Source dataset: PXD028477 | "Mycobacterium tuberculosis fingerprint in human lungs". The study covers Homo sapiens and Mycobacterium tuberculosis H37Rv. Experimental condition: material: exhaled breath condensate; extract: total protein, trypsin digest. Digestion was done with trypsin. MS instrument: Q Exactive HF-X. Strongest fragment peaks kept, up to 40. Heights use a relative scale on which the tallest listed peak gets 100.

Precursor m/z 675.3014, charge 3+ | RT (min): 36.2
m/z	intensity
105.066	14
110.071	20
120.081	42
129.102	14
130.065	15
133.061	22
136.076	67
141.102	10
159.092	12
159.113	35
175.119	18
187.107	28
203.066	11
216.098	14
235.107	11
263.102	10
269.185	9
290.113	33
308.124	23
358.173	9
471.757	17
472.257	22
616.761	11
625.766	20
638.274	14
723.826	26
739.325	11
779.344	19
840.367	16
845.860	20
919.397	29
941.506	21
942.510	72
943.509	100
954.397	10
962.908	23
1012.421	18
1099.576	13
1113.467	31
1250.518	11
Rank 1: VSFDEPVHTGDTTGMGSMR (0.99)
Modified residues: none; Formula: C83H130N24O31S2; Theoretical neutral mass: 2022.8775 Da; Precursor error: +2.4 ppm; Cleavages seen: 11 of 18; Stretches of unproven order: D4-E5, P6-V7, G10-D11, G14-M18
Annotation:
* 110.07 = Imm-H
* 120.08 = Imm-F
* 159.11 = a2+
* 175.12 = y1+
* 187.11 = b2+
* 235.11 = internal SF
* 263.10 = internal FD
* 616.76 = y12-H2O++
* 625.77 = y12++
* 638.27 = y6+
* 723.83 = y14++
* 739.33 = y7+
* 779.34 = y15-H2O++
* 840.37 = y8+
* 845.86 = y16++
* 919.40 = y17++
* 954.40 = y18-NH3++
* 962.91 = y18++
* 1012.42 = y10+
* 1113.47 = y11+
* 1250.52 = y12+